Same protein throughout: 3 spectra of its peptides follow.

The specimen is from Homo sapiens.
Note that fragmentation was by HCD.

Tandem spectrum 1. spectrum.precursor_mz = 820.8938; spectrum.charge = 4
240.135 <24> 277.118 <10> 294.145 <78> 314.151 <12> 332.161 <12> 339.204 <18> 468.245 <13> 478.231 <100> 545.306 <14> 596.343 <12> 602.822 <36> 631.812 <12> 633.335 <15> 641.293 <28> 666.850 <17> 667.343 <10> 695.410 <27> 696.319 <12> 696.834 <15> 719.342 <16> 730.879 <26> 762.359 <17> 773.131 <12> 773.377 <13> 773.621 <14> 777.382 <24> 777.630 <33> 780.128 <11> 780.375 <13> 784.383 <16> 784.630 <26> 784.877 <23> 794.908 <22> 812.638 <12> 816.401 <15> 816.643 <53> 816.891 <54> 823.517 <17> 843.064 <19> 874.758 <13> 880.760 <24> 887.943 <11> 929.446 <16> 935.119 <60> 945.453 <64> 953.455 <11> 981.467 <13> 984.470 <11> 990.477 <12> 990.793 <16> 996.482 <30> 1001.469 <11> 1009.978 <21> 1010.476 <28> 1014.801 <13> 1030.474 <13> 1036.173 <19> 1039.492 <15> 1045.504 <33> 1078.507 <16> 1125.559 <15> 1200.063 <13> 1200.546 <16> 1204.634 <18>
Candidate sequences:
- (-17.03)-QKVEKVKHEDQQQGEDEHQDKIYPSFQ 99%
Fragment matches: 240.135 = b2, 277.118 = y2-17, 294.145 = y2, 314.151 = internal-PSF-18, 332.161 = internal-PSF, 339.204 = b3, 468.245 = b4, 478.231 = y4, 545.306 = b9(2+), 596.343 = b5, 602.822 = b10(2+), 631.812 = y10(2+), 641.293 = y5, 666.850 = b11(2+), 695.410 = b6, 719.342 = b18(3+), 730.879 = b12(2+), 794.908 = b13(2+), 816.401 = precursor-18(4+), 816.643 = precursor-17(4+), 816.891 = precursor-17(4+) M+1, 843.064 = b21(3+), 880.760 = b22(3+), 887.943 = b15(2+), 935.119 = b23(3+), 945.453 = b16(2+), 981.467 = y24(3+), 996.482 = b25(3+), 1001.469 = b17-17(2+), 1009.978 = b17(2+), 1010.476 = b17(2+) M+1, 1045.504 = b26(3+), 1078.507 = b18(2+), 1125.559 = y9, 1200.063 = b20(2+), 1204.634 = b10

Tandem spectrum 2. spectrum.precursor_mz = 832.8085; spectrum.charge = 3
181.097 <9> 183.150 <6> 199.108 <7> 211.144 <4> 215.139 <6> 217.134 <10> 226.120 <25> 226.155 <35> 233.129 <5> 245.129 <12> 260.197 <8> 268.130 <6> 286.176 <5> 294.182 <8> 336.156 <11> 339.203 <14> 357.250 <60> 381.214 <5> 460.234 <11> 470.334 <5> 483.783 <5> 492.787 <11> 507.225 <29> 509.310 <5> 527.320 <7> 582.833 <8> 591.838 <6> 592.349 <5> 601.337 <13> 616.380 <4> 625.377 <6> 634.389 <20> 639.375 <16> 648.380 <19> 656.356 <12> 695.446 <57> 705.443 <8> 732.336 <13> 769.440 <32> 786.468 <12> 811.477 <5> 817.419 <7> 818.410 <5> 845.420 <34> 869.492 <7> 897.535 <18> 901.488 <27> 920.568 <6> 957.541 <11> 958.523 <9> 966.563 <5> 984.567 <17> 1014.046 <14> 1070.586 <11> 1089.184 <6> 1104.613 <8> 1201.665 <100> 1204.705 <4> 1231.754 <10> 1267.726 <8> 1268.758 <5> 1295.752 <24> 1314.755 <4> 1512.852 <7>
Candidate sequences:
- GRVM(+15.99)PVLKSPTIPFFDPQIPKL 99%
Fragment matches: 181.097 = internal-PT-18, 183.150 = internal-IP-28, 199.108 = internal-PT, 211.144 = internal-IP, 215.139 = internal-TI, 217.134 = internal-PF-28, 226.120 = internal-PQ, 226.155 = internal-PK, 245.129 = internal-PF, 260.197 = y2, 339.203 = internal-PQI, 357.250 = y3, 460.234 = b4, 470.334 = y4, 483.783 = b9-18(2+), 492.787 = b9(2+), 507.225 = internal-PFFD, 582.833 = b11-18(2+), 591.838 = b11(2+), 601.337 = y10(2+), 639.375 = b12-18(2+), 648.380 = b12(2+), 656.356 = b6, 695.446 = y6, 705.443 = b7-64, 732.336 = internal-PFFDPQ, 769.440 = b7, 811.477 = precursor-64(3+), 897.535 = b8, 901.488 = b16(2+), 920.568 = b9-64, 957.541 = y8, 966.563 = b9-18, 984.567 = b9, 1014.046 = b18(2+), 1070.586 = b19(2+), 1104.613 = y9, 1201.665 = y10, 1231.754 = b12-64, 1295.752 = b12, 1314.755 = y11, 1512.852 = y13

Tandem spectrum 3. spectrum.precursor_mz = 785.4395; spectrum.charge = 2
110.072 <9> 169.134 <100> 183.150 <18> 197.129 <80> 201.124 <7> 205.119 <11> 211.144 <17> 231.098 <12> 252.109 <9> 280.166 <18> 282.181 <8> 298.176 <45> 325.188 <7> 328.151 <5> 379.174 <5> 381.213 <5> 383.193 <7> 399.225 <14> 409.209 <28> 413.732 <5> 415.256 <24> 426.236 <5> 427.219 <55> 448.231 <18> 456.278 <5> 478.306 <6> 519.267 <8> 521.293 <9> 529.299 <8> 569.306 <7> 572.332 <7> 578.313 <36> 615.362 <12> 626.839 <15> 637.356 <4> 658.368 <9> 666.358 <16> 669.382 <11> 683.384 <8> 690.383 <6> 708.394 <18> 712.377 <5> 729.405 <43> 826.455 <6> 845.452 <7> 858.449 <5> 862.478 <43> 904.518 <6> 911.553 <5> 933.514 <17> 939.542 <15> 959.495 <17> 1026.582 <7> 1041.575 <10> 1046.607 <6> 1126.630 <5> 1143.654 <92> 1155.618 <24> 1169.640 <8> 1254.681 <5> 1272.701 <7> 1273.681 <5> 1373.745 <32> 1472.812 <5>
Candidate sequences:
- PVTQ(+0.98)PLAPVHNPISV 99%
Fragment matches: 110.072 = immonium H, 169.134 = a2, 183.150 = internal-PL-28, 197.129 = b2, 201.124 = internal-VT, 205.119 = y2, 211.144 = internal-PL, 231.098 = internal-TQ(+0.98), 252.109 = internal-HN, 280.166 = b3-18, 282.181 = internal-PLA, 298.176 = b3, 325.188 = internal-NPI, 328.151 = internal-TQ(+0.98)P, 399.225 = a4, 409.209 = b4-18, 415.256 = y4, 427.219 = b4, 448.231 = internal-PVHN, 478.306 = internal-PLAPV, 521.293 = b10(2+), 529.299 = y5, 569.306 = b11-18(2+), 572.332 = y11(2+), 578.313 = b11(2+), 615.362 = internal-PLAPVH, 626.839 = b12(2+), 637.356 = b6, 658.368 = internal-PVHNPI, 666.358 = y6, 683.384 = b13(2+), 690.383 = b7-18, 708.394 = b7, 845.452 = y8-17, 862.478 = y8, 904.518 = b9, 933.514 = y9, 1041.575 = b10, 1046.607 = y10, 1126.630 = y11-17, 1143.654 = y11, 1155.618 = b11, 1254.681 = y12-18, 1272.701 = y12, 1373.745 = y13, 1472.812 = y14

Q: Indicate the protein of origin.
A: Beta-casein (CSN2, P05814).

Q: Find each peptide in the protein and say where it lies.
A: QKVEKVKHEDQQQGEDEHQDKIYPSFQ (34-60), GRVMPVLKSPTIPFFDPQIPKL (112-133), PVTQPLAPVHNPISV (212-226).

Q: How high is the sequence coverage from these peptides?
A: 64/226 residues (28%).